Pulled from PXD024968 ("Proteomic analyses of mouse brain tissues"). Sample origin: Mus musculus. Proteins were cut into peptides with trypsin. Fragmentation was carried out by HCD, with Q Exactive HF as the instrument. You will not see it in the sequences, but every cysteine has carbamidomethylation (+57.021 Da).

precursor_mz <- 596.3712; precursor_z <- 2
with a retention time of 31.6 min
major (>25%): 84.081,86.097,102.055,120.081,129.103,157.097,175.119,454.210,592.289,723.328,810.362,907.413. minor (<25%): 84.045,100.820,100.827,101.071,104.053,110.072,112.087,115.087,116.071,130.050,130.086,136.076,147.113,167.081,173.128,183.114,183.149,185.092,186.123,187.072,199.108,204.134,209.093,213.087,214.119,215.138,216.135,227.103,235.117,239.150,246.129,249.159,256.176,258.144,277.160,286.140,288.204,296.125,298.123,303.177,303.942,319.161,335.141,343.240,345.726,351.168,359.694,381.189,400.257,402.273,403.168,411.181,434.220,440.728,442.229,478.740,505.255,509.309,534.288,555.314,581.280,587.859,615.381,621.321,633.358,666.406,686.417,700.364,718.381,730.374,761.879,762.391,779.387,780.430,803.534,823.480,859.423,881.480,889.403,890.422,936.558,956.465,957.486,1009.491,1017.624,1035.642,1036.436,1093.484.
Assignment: VRIHALLVDR, secure, 99%
Modified residues: none | Mass error: +2.6 ppm | Share of listed intensity explained: 17% | Backbone bonds with an ion: 7 of 9 | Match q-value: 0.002 | Protein match: Sarcalumenin (Srl, Q7TQ48) | Residues: 339-348 | Precursor neutral mass: 1190.728 Da
Fragment ions: 175.119 [y1]; 86.097 [immonium L/I]; 110.072 [immonium H]; 1017.624 [b9]; 239.150 [b2-NH3]; 587.859 [p-NH3++]; 936.558 [y8]; 823.480 [y7]; 686.417 [y6]; 256.176 [b2]; 615.381 [y5]; 803.534 [b7]; 509.309 [b9++]; 112.087 [immonium R-NH3]; 345.726 [b6++]; 402.273 [b7++]
Probable second peptide in the scan: VGEPSMSAMQR [z=2] - 157.097 [b2]; 286.140 [b3]; 303.177 [y2]; 434.220 [y3]; 505.255 [y4]; 592.289 [y5]; 723.328 [y6]; 810.362 [y7]; 907.413 [y8]; 1093.484 [y10]